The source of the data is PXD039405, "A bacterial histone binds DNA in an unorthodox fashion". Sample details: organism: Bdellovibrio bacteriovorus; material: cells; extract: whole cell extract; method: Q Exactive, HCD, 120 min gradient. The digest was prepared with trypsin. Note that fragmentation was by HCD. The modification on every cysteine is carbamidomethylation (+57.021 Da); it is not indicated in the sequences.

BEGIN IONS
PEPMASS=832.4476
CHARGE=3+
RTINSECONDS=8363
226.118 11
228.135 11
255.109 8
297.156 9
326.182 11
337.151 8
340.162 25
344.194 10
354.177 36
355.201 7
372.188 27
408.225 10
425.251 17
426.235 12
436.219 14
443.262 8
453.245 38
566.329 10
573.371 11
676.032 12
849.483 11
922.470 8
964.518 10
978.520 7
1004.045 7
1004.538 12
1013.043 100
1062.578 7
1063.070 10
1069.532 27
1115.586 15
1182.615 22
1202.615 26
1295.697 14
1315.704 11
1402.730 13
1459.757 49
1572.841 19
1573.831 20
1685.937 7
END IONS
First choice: GSVGAVPGGQLLGSLSHEFEALLTR
Posterior probability: 99%
Modifications: none; Chemical formula: C110H179N31O35; Monoisotopic mass: 2494.3180 Da; Mass error: +1.2 ppm; Explained intensity: 73%; Measured neutral mass: 2494.321 Da
Fragment ions: y5 573.371 | y7 849.483 | y8 978.520 | y9 1115.586 | y10 1202.615 | y11 1315.704 | y12 1402.730 | y13 1459.757 | y14 1572.841 | y15 1685.937 | y18(2+) 964.518 | y19(2+) 1013.043 | y20(2+) 1062.578 | b5 372.188 | y19-H2O(2+) 1004.045 | y19-NH3(2+) 1004.538 | b3-H2O 226.118 | b5-H2O 354.177 | b6-H2O 453.245 | a5 344.194 | internal-VGA 228.135 | internal-PGGQ 340.162 | internal-PGGQLL 566.329 | y20(2+) isotope 1063.070 | y14 isotope 1573.831